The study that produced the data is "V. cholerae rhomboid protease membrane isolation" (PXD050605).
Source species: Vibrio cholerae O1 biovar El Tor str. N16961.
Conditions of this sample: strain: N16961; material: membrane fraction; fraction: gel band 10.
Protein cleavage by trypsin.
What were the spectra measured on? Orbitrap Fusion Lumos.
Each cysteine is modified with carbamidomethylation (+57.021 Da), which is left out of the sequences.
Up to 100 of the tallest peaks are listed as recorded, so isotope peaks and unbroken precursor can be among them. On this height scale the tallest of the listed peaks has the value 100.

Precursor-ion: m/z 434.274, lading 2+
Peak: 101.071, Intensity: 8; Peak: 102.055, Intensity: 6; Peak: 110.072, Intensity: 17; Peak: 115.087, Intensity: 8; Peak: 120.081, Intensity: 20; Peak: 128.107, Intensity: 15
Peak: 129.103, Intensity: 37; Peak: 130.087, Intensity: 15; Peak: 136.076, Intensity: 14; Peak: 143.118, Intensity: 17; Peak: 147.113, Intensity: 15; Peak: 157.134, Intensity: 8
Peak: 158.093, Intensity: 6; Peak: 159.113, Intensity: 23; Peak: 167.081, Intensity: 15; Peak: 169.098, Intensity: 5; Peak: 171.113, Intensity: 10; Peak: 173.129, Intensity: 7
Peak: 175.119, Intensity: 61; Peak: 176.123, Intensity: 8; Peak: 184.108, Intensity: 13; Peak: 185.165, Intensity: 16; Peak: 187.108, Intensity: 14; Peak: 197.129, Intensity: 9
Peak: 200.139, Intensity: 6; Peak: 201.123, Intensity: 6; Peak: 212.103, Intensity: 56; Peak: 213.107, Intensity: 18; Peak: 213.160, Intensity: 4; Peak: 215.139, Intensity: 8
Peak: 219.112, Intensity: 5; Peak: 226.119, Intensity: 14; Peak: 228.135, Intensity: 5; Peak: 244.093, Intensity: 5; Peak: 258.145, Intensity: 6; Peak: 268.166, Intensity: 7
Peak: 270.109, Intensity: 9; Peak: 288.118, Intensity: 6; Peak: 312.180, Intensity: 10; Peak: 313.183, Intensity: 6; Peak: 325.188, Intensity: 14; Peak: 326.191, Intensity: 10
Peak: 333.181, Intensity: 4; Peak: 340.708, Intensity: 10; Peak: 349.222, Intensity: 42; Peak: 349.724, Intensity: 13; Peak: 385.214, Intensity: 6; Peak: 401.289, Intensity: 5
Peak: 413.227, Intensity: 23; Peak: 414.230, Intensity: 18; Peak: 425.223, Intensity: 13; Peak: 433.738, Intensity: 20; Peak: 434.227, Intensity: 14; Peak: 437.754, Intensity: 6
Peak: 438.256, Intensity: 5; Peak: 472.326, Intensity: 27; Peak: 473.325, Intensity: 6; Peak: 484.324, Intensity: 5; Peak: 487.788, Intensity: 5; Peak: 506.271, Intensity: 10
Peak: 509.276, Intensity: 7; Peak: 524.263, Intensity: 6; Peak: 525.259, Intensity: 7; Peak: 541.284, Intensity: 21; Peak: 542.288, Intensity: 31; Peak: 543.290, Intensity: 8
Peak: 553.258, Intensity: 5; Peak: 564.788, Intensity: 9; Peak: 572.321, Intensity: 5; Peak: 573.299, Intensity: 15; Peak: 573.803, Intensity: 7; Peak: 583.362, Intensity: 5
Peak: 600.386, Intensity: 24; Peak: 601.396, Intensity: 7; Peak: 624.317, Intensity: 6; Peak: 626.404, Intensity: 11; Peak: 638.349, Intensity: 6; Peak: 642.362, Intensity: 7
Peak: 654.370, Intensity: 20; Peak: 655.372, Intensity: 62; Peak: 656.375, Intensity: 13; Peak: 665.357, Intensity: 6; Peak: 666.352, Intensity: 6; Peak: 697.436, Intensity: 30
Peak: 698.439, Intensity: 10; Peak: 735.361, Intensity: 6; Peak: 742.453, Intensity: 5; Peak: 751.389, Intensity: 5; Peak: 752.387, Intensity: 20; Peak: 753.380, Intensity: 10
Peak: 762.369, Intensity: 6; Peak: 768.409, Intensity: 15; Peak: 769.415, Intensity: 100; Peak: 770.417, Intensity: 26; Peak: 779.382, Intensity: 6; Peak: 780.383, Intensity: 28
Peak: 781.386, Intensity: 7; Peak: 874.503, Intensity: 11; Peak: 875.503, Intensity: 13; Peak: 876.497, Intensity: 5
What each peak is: 175.119 = y1 | 401.289 = y3 | 472.326 = y4 | 600.386 = y5 | 697.436 = y6 | 349.222 = y6(2+) | 171.113 = b2 | 268.166 = b3 | 158.093 = y1-NH3 | 583.362 = y5-NH3 | 340.708 = y6-NH3(2+) | 143.118 = a2 | 101.071 = Q immonium | 176.123 = y1 iso1 | 349.724 = y6(2+) iso1 | 473.325 = y4 iso1 | 698.439 = y6 iso1
Call: VAPQALIR
P(correct): 99%
Mods: none
Formula: C39H70N12O10
Monoisotopic mass: 866.5338 Da
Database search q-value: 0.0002
Protein: Arabinose 5-phosphate isomerase (VC_2523, Q9KP53)
Position in protein: 217-224
Observed mass: 866.533 Da
Residues the ladder does not order: V1-A2